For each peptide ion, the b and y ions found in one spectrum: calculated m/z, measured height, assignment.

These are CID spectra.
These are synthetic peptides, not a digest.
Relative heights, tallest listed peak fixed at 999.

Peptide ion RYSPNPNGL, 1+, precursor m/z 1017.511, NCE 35
303.166:140 (y3)
320.172:100 (b2)
400.219:529 (y4)
407.204:240 (b3)
504.257:170 (b4)
514.262:120 (y5)
611.315:549 (y6)
618.299:999 (b5)
698.347:480 (y7)
715.352:300 (b6)
829.395:609 (b7)
861.410:140 (y8)
886.417:769 (b8)

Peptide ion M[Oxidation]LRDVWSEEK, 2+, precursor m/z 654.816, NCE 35
276.155:330 (y2)
339.658:20 (y5 2+)
405.198:40 (y3)
409.205:20 (b6 2+)
417.228:30 (b3)
452.721:20 (b7 2+)
492.230:270 (y4)
517.242:30 (b8 2+)
524.757:20 (y8 2+)
532.255:290 (b4)
581.763:40 (b9 2+)
631.323:200 (b5)
678.309:140 (y5)
777.378:280 (y6)
817.403:430 (b6)
892.405:90 (y7)
904.435:220 (b7)
1033.477:999 (b8)
1048.506:20 (y8)
1162.520:509 (b9)

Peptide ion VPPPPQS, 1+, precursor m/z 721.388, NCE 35
331.161:70 (y3)
428.214:130 (y4)
525.267:999 (y5)
616.345:20 (b6)
622.320:190 (y6)

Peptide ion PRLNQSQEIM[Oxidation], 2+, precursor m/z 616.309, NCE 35
254.161:80 (b2)
279.137:230 (y2)
367.245:30 (b3)
408.180:40 (y3)
412.722:50 (b7 2+)
477.244:679 (b8 2+)
481.288:120 (b4)
533.786:609 (b9 2+)
536.238:60 (y4)
567.782:40 (y9 2+)
609.347:190 (b5)
623.271:20 (y5)
696.379:150 (b6)
751.329:30 (y6)
824.437:470 (b7)
865.372:20 (y7)
953.480:739 (b8)
978.456:70 (y8)
1066.564:999 (b9)